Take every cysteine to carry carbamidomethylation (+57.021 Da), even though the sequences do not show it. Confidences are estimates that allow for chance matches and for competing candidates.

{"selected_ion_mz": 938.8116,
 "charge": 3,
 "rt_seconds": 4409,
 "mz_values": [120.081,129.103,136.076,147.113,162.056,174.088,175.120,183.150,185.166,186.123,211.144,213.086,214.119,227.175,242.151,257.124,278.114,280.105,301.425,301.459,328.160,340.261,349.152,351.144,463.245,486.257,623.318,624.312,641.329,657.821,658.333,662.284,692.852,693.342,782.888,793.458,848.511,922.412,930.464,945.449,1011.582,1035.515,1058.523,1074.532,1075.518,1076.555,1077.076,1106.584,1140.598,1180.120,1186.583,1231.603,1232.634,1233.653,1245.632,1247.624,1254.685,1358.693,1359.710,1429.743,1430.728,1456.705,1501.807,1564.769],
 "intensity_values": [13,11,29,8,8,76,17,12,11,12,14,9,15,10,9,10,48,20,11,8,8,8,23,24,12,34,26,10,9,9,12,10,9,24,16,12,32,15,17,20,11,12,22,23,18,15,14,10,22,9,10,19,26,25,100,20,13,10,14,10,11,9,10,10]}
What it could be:
1) (fo)-HNAPDTPALLQQAALPLLTNEDCKR, probability 0.55
Observed mass: 2813.413 Da
Ion assignments:
y1	175.120
b2	280.105
int QQA	328.160
b3	351.144
y3	463.245
y10++	623.318
b12++	657.821
b13++	693.342
y7	922.412
b9	945.449
b10	1058.523
b11	1186.583
y22++	1232.634
y10	1245.632
b23-H2O++	1247.624
y11	1358.693
y12	1429.743
b14	1456.705

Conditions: The sample analysed here came from Danio rerio. Recorded for this sample: material: gastrointestinal tract. Protein cleavage by trypsin. The peptide ions were fragmented by HCD; the mass spectrometer was Q Exactive HF.